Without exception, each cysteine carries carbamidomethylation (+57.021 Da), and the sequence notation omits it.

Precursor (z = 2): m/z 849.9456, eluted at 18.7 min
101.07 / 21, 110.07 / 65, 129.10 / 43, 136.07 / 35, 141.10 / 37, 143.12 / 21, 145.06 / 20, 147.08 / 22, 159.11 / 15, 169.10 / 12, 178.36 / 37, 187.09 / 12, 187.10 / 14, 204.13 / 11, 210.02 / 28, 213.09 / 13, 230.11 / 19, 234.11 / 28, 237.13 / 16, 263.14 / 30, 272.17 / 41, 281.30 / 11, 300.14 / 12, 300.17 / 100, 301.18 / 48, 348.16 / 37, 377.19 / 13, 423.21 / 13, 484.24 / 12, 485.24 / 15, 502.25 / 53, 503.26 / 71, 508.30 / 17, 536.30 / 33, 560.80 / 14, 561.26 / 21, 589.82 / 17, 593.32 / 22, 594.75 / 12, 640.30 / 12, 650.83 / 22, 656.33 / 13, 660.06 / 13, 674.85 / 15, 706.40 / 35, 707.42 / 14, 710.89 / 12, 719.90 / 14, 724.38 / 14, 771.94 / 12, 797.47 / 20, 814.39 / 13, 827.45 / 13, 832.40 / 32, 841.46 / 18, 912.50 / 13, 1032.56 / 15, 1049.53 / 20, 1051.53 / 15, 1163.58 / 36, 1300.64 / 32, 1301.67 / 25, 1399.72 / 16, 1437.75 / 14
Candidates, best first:
1. LWVHGLSKEQTSVSGA (0.99)
PTMs: none; Formula: C75H119N21O24; Share of listed intensity explained: 36%; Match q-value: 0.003; Protein's organism: Homo sapiens; Precursor neutral mass: 1697.877 Da; Specificity: one end was not made by the enzyme; Residues whose order the peaks leave open: L1-W2, S7-Q10, T11-V13, G15-A16
Annotation:
| m/z | ion |
|---|---|
| 147.08 | y2 |
| 234.11 | y3 |
| 1163.58 | y12 |
| 1300.64 | y13 |
| 650.83 | y13^2 |
| 1399.72 | y14 |
| 300.17 | b2 |
| 536.30 | b4 |
| 593.32 | b5 |
| 706.40 | b6 |
| 589.82 | b10^2 |
| 1032.56 | b9-H2O |
| 674.85 | b12-H2O^2 |
| 724.38 | b13-H2O^2 |
| 272.17 | a2 |
| 508.30 | a4 |
| 101.07 | imm(Q) |
| 110.07 | imm(H) |

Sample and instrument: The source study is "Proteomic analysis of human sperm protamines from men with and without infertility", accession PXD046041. The specimen is from Homo sapiens. Experimental condition: material: sperm; extract: acid-extracted protamines, gel bands of protamine 1 and 2. Protease used: trypsin. The experiment used Orbitrap Fusion Lumos as its mass spectrometer.